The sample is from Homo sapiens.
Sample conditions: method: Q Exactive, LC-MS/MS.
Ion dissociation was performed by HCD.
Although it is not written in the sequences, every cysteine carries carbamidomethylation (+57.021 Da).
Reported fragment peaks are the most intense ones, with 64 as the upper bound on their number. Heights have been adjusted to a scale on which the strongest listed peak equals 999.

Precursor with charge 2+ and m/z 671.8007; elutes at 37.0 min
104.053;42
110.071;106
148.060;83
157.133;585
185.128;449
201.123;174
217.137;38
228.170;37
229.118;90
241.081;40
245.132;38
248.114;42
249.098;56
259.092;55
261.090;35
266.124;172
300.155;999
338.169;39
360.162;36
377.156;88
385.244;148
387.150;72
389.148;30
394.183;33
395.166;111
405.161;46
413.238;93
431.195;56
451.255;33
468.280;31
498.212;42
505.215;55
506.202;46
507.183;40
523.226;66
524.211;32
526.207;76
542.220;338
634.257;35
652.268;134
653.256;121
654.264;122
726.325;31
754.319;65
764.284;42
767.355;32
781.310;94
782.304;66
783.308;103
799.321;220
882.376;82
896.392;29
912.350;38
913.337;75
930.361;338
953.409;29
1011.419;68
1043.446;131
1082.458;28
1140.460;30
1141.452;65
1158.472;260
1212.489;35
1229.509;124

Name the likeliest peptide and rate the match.
1. LADLMEQHQEE (0.99)

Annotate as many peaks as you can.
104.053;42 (imm M)
110.071;106 (imm H)
148.060;83 (y1)
157.133;585 (a2)
185.128;449 (b2)
201.123;174 (internal DL-CO)
217.137;38 (internal LM-CO)
228.170;37 (unknown)
229.118;90 (internal DL)
241.081;40 (unknown)
245.132;38 (internal LM)
248.114;42 (unknown)
249.098;56 (unknown)
259.092;55 (y2-H2O)
261.090;35 (internal ME)
266.124;172 (internal QH)
300.155;999 (b3)
338.169;39 (unknown)
360.162;36 (unknown)
377.156;88 (internal EQH-H2O)
385.244;148 (a4)
387.150;72 (y3-H2O)
389.148;30 (internal MEQ)
394.183;33 (internal QHQ)
395.166;111 (internal EQH)
405.161;46 (y3)
413.238;93 (b4)
431.195;56 (internal ADLM)
451.255;33 (unknown)
468.280;31 (unknown)
498.212;42 (unknown)
505.215;55 (unknown)
506.202;46 (unknown)
507.183;40 (unknown)
523.226;66 (internal EQHQ)
524.211;32 (y4-H2O)
526.207;76 (internal MEQH)
542.220;338 (y4)
634.257;35 (unknown)
652.268;134 (y5-H2O)
653.256;121 (y5-NH3)
654.264;122 (unknown)
726.325;31 (unknown)
754.319;65 (unknown)
764.284;42 (unknown)
767.355;32 (unknown)
781.310;94 (y6-H2O)
782.304;66 (unknown)
783.308;103 (unknown)
799.321;220 (y6)
882.376;82 (unknown)
896.392;29 (unknown)
912.350;38 (y7-H2O)
913.337;75 (y7-NH3)
930.361;338 (y7)
953.409;29 (unknown)
1011.419;68 (unknown)
1043.446;131 (y8)
1082.458;28 (unknown)
1140.460;30 (y9-H2O)
1141.452;65 (y9-NH3)
1158.472;260 (y9)
1212.489;35 (y10-NH3)
1229.509;124 (y10)

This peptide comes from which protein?
Cytosolic 10-formyltetrahydrofolate dehydrogenase (ALDH1L1, O75891), residues 492 to 502.

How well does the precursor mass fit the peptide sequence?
-0.2 ppm, based on a calculated m/z of 671.8008.

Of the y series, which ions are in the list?
y1, y3, y4, y6, y7, y8, y9 and y10.